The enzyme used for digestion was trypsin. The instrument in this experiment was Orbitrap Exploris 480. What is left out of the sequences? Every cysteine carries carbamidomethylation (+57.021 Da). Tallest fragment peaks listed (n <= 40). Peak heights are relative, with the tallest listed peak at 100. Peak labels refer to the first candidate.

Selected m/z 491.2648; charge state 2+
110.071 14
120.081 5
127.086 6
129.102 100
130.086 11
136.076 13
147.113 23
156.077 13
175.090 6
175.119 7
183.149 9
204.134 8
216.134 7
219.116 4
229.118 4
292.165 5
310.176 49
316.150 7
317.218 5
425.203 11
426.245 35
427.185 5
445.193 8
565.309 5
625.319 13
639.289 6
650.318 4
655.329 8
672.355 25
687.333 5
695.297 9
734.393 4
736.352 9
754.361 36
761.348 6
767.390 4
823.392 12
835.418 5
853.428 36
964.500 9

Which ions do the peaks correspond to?
y1 +K 147.113
y2 +Y 310.176
y3 +D 425.203
y5 +SI 625.319
y6 +E 754.361
y7 +V 853.428
b6 672.355
b7 +Y 835.418
y1-H2O 129.102
y1-NH3 130.086
y2-H2O 292.165
y6-H2O 736.352
b6-NH3 655.329
internal-VE 229.118
internal-VES 316.150
internal-ESID 445.193
imm. Y 136.076

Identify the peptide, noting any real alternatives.
KVESIDYK (very strong, 99%)

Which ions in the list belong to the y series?
y1, y2, y3, y5, y6 and y7.

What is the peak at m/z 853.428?
Ion: y7. m/z: 853.428. Corresponds to the last 7 residues (VESIDYK), charge 1+.

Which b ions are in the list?
b6 and b7.

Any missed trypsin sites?
1 altogether: after K1.